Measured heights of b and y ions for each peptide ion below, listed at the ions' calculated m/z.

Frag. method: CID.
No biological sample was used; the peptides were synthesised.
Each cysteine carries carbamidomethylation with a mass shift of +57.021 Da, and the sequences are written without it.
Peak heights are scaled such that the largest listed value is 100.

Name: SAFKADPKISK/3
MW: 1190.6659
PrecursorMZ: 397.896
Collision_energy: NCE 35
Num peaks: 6
286.692 100 y5++
347.229 2 y3
443.771 2 y8++
475.324 1 y4
517.306 2 y9++
620.304 48 b6

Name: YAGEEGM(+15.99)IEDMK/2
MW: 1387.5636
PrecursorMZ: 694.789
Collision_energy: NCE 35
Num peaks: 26
235.108 22 b2
278.153 35 y2
292.129 8 b3
391.675 4 y6++
393.180 41 y3
420.186 2 y7++
421.172 17 b4
484.707 13 y8++
522.223 42 y4
549.228 4 y9++
550.214 23 b5
577.739 27 y10++
607.236 6 b6
613.257 25 y11++
635.307 24 y5
754.271 11 b7
782.342 10 y6
839.364 100 y7
867.355 18 b8
968.406 89 y8
996.398 22 b9
1097.449 10 y9
1111.425 44 b10
1154.470 95 y10
1225.508 8 y11
1242.465 14 b11

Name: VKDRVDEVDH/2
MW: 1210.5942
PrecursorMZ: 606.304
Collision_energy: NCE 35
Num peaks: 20
228.171 3 b2
271.104 18 y2
343.198 6 b3
357.201 3 b6++
370.172 12 y3
421.722 2 b7++
435.209 5 y7++
471.256 6 b8++
492.723 12 y8++
499.299 28 b4
528.770 30 b9++
556.770 20 y9++
598.367 47 b5
614.242 4 y5
713.394 51 b6
842.437 24 b7
869.411 7 y7
941.505 32 b8
984.438 4 y8
1056.532 100 b9

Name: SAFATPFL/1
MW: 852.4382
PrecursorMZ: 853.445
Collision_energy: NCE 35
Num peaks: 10
279.170 4 y2
306.145 2 b3
376.223 100 y3
377.182 4 b4
477.271 22 y4
478.230 54 b5
548.308 6 y5
575.282 2 b6
695.376 10 y6
722.351 21 b7